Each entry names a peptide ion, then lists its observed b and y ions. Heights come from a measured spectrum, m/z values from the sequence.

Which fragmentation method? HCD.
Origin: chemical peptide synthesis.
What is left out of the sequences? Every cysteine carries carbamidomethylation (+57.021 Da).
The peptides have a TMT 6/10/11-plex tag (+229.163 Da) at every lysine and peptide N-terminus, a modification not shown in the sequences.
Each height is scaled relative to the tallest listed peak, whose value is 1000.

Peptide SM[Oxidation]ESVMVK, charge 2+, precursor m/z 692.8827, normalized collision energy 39
[317.202,460] b1+
[376.276,1000] y1+
[464.238,50] b2+
[475.344,510] y2+
[593.280,70] b3+
[606.385,620] y3+
[680.312,90] b4+
[705.453,230] y4+
[779.381,90] b5+
[792.485,290] y5+
[910.421,110] b6+
[921.528,150] y6+
[1009.490,50] b7+

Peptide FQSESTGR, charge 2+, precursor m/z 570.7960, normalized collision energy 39
[175.119,1000] y1+
[232.140,160] y2+
[333.188,140] y3+
[377.239,540] b1+
[420.220,740] y4+
[505.297,410] b2+
[592.329,330] b3+
[636.295,350] y6+
[721.372,850] b4+
[808.404,430] b5+
[909.452,290] b6+
[966.473,280] b7+

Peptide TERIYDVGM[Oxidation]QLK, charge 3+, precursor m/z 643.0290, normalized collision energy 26
[308.684,60] b3++
[376.276,280] y1+
[382.731,40] y4++
[411.241,20] y5++
[446.758,40] b5++
[460.260,20] b2+
[460.775,20] y6++
[489.360,160] y2+
[504.272,1000] b6++
[553.806,120] b7++
[582.317,40] b8++
[616.362,80] b3+
[617.418,120] y3+
[655.834,140] b9++
[719.864,120] b10++
[734.413,60] y10++
[776.406,120] b11++
[821.475,80] y5+
[920.544,260] y6+
[1007.536,40] b6+
[1035.571,20] y7+
[1106.604,20] b7+
[1163.626,20] b8+

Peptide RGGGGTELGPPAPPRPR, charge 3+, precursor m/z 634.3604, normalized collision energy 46
[175.119,910] y1+
[272.172,340] y2+
[311.693,330] y5++
[358.206,120] b6++
[386.271,200] b1+
[395.738,280] y7++
[422.727,1000] b7++
[479.269,160] b8++
[507.780,260] b9++
[556.307,210] b10++
[622.378,420] y5+
[693.415,120] y6+
[715.405,110] b6+
[790.468,530] y7+
[844.447,610] b7+
[887.521,110] y8+
[944.542,140] y9+
[1014.553,310] b9+

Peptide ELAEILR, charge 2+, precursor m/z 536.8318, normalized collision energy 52
[175.119,1000] y1+
[288.203,110] y2+
[359.213,720] b1+
[401.287,160] y3+
[472.297,700] b2+
[543.334,730] b3+
[601.367,40] y5+
[672.377,560] b4+
[714.451,60] y6+
[785.461,20] b5+

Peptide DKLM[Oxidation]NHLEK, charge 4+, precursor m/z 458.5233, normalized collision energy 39
[309.705,10] y3++
[345.197,70] b1+
[351.731,70] b2++
[376.276,400] y1+
[378.234,110] y4++
[405.230,30] b6+++
[408.273,160] b3++
[435.256,10] y5++
[481.791,130] b4++
[505.318,1000] y2+
[538.812,210] b5++
[607.342,60] b6++
[618.402,310] y3+
[755.461,10] y4+

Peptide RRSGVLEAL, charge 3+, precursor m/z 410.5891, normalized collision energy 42
[132.102,1000] y1+
[203.139,170] y2+
[271.690,90] b2++
[315.206,40] b3++
[343.717,530] b4++
[386.271,60] b1+
[393.251,640] b5++
[449.793,280] b6++
[514.314,320] b7++
[686.426,30] b4+
[785.494,40] b5+
[898.578,20] b6+

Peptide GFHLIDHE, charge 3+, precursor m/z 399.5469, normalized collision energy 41
[148.060,110] y1+
[285.119,300] y2+
[286.163,170] b3++
[287.192,900] b1+
[342.705,10] b4++
[400.146,130] y3+
[434.260,1000] b2+
[513.230,30] y4+
[571.319,390] b3+
[626.314,10] y5+
[684.403,50] b4+
[912.514,10] b6+